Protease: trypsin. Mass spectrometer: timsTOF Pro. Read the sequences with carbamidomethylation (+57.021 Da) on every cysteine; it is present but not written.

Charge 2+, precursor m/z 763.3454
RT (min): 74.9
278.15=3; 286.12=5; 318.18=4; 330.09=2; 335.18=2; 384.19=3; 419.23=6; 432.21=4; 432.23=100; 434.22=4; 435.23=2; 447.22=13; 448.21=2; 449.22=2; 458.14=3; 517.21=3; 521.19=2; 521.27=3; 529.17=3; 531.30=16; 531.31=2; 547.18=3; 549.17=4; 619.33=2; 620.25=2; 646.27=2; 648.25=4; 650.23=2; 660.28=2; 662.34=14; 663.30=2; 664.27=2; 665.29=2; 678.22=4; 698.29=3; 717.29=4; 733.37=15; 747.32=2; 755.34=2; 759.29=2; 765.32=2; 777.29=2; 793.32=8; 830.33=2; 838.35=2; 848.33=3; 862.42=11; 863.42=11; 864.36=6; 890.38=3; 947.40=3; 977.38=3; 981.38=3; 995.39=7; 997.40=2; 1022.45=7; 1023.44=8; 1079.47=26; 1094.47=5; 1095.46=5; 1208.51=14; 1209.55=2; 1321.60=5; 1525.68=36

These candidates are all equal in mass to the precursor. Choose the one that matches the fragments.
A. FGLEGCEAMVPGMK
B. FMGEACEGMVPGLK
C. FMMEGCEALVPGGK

A, which is FGLEGCEAMVPGMK.

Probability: 0.99
Peak annotations: 278.15 y2; 286.12 int. PGM; 318.18 b3; 335.18 y3; 419.23 a4; 432.23 y4; 447.22 b4; 531.30 y5; 646.27 b6-H2O; 662.34 y6; 664.27 b6; 733.37 y7; 765.32 a7; 793.32 b7; 862.42 y8; 863.42 y8 isotope; 864.36 b8; 977.38 b9-H2O; 995.39 b9; 1022.45 y9; 1079.47 y10; 1094.47 b10; 1095.46 b10 isotope; 1208.51 y11; 1321.60 y12; 1525.68 precursor